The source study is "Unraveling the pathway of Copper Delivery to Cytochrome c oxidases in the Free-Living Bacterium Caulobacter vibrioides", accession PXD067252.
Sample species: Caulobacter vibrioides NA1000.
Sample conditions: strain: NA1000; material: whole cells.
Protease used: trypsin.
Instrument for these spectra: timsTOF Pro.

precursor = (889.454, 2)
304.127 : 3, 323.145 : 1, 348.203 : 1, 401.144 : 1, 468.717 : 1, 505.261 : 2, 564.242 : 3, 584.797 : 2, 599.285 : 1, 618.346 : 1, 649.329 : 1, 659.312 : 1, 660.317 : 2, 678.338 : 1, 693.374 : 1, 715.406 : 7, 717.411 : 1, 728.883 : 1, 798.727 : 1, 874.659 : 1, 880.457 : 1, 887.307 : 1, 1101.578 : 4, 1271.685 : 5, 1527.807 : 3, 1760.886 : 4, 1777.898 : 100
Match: YSAANGIEEKPISAEAK [firm]
Chemical formula: C77H124N20O28
Theoretical neutral mass: 1776.8894 Da
Share of listed intensity explained: 88%
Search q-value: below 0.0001
From protein: Transcriptional regulatory protein FlbD (flbD, P17899)
Organism: Caulobacter vibrioides
Precursor neutral mass: 1776.893 Da
Residues whose order the peaks leave open: Y1-S2, E8-K10, S13-K17
Labelled peaks:
precursor	1777.898
y7	715.406
y12	1271.685
y10	1101.578
b3-H2O	304.127
b6	564.242
y15	1527.807
y5	505.261
y13 2+	693.374
y14 2+	728.883
b7-H2O	659.312
y6	618.346
precursor-H2O 2+	880.457